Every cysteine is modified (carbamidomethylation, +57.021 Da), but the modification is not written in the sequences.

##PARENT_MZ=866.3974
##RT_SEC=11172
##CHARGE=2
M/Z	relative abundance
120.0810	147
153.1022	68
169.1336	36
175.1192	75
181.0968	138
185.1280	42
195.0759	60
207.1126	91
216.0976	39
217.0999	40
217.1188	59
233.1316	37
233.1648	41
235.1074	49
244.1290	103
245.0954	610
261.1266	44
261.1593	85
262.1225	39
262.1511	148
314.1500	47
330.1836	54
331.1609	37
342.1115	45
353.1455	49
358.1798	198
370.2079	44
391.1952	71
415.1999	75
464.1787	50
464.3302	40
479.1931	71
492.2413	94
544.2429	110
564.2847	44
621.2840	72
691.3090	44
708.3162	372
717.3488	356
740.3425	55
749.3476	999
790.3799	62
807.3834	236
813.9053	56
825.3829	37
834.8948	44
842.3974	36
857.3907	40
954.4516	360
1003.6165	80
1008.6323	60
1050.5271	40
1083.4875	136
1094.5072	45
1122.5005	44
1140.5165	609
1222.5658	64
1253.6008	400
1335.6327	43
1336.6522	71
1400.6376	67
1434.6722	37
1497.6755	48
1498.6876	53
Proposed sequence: FSPM[+15.9949]LGEFVSETESR
Match confidence: 99%
Modifications: oxidation on M4 | Molecular formula: C75H114N18O27S | Theoretical neutral mass: 1730.7822 Da | Bond coverage: 13 of 14 | Taxon: Homo sapiens
Peak labels: {"120.0810": "Imm-F", "175.1192": "y1", "207.1126": "a2", "217.0999": "b2-H2O", "233.1316": "int M[+15.9949]L-CO", "235.1074": "b2", "245.0954": "int PM[+15.9949]", "261.1266": "int M[+15.9949]L", "262.1511": "y2", "314.1500": "b3-H2O", "358.1798": "int PM[+15.9949]L", "391.1952": "y3", "415.1999": "b4-CH4SO", "479.1931": "b4", "492.2413": "y4", "544.2429": "int PM[+15.9949]LGE", "621.2840": "y5", "691.3090": "int PM[+15.9949]LGEF", "708.3162": "y6", "717.3488": "y13-CH4SO++", "740.3425": "y13-H2O++", "749.3476": "y13++", "807.3834": "y7", "857.3907": "precursor-H2O++", "954.4516": "y8", "1083.4875": "y9", "1122.5005": "y10-H2O", "1140.5165": "y10", "1253.6008": "y11", "1400.6376": "y12", "1497.6755": "y13", "1498.6876": "y13 13C"}

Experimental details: The sample was sourced from Homo sapiens. Sample details: material: formalin-fixed paraffin-embedded tumor tissue; clinical group: diffuse large B-cell lymphoma; mixed: patient tumor and super-SILAC cell line standard; extract: tryptic peptides, strong anion exchange fractionation. Tandem mass spectra were obtained by HCD.